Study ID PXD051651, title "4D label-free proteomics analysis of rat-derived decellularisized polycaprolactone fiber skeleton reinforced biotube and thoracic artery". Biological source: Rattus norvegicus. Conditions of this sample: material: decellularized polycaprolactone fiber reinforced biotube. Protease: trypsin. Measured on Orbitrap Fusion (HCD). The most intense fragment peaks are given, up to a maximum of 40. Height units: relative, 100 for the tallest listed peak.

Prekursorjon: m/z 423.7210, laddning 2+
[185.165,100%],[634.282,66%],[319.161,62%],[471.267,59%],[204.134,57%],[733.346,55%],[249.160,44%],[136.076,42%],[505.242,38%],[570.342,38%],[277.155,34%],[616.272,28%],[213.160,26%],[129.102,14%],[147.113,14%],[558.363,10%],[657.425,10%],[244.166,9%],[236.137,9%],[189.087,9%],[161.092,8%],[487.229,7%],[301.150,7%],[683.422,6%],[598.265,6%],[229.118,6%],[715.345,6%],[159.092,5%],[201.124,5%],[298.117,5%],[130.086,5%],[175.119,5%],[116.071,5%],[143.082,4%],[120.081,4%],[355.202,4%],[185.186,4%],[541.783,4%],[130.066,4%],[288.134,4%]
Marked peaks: y1-H2O at 129.102 | y1-NH3 at 130.086 | y1 at 147.113 | Imm-W at 159.092 | a2 at 185.165 | internal-VE-CO at 201.124 | y2 at 204.134 | b2 at 213.160 | internal-VE at 229.118 | y3-H2O at 301.150 | y3 at 319.161 | y4-H2O at 487.229 | y4 at 505.242 | y5-H2O at 616.272 | y5 at 634.282 | y6-H2O at 715.345 | y6 at 733.346
Ranking:
1. IVEWN[Deamidated]GK - 99%
Error: -1.0 ppm
Protein: Lysosome membrane protein 2 (Scarb2, P27615)
Position in protein: 228-234
Organism: Rattus norvegicus
Measured neutral mass: 845.427 Da